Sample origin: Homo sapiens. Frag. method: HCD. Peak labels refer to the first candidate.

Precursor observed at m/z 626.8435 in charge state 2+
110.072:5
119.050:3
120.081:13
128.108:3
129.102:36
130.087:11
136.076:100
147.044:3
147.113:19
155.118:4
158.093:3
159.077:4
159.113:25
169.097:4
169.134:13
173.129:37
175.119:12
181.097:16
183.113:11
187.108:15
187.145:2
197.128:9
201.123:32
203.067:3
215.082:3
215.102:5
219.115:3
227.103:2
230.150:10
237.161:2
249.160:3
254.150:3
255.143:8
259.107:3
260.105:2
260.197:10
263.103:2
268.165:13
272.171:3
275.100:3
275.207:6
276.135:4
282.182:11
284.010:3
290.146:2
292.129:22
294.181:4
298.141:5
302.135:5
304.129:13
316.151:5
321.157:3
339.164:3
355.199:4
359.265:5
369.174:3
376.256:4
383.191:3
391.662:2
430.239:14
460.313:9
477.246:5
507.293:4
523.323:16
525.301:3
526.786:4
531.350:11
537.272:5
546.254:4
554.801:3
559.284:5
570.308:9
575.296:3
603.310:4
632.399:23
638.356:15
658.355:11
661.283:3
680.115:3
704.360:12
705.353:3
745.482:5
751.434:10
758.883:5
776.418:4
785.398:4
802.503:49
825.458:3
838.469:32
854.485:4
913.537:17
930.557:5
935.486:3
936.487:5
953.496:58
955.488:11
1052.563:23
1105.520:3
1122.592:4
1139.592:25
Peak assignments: 147.11 is y1 +K | 275.21 is y2 +K | 376.26 is y3 +T | 523.32 is y4 +F | 638.36 is y5 +D | 751.43 is y6 +L | 838.47 is y7 +S | 953.50 is y8 +D | 477.25 is y8(2+) | 1052.56 is y9 +V | 526.79 is y9(2+) | 1139.59 is y10 +S | 570.31 is y10(2+) | 201.12 is b2 +IS | 129.10 is y1-H2O | 130.09 is y1-NH3 | 935.49 is y8-H2O | 183.11 is b2-H2O | 282.18 is b3-H2O | 173.13 is a2 | 298.14 is int DSL-H2O | 302.14 is int SVD | 316.15 is int DSL | 120.08 is immonium F
Leading candidate: ISVDSLDFTKK
Probability: 0.99
Modified residues: none | Mass error: +1.1 ppm | Intensity explained: 39% | Order not fixed by the main ion series: none